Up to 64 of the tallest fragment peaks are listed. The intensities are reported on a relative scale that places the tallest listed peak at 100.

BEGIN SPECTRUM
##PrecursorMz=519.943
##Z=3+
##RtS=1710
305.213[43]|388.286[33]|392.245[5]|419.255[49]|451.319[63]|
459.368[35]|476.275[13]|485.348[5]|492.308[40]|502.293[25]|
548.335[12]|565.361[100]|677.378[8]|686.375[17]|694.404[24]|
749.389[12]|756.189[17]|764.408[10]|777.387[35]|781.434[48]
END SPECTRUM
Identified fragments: 451.319 -> y1 +K(+304.21); 565.361 -> y2 +N; 694.404 -> y3 +E; 781.434 -> y4 +S; 419.255 -> b1 +(+304.21)-N; 777.387 -> b4 +TPC(+57.02); 548.335 -> y2-NH3; 677.378 -> y3-NH3; 764.408 -> y4-NH3; 502.293 -> b2-H2O; 492.308 -> a2; 749.389 -> a4; 305.213 -> whole tag
Match: (+304.21)-NTPC(+57.02)SENK(+304.21) 0.99
Modified residues: a TMTpro tag on the N-terminus, carbamidomethylation on C4 and a TMTpro tag on K8
Elemental formula: C52[13C]14H110N14[15N]4O22S
Calculated mass: 1556.8114 Da
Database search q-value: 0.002
From protein: ATP-dependent DNA/RNA helicase DHX36 (DHX36, Q9H2U1)
Location: 132-139
Protein's organism: Homo sapiens
Precursor neutral mass: 1556.807 Da

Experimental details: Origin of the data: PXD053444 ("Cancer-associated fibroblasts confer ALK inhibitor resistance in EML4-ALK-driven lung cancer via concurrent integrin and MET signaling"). The sample is from Homo sapiens. Sample conditions: run type: fraction series; extract: whole proteome (no phospho-enrichment); tmt channels: vehicle (DMSO) or ALK inhibitor (AL1), monoculture or coculture with fibroblasts, 4 replicates each; fraction: 11. Cleavage enzyme: trypsin. Acquired on Q Exactive.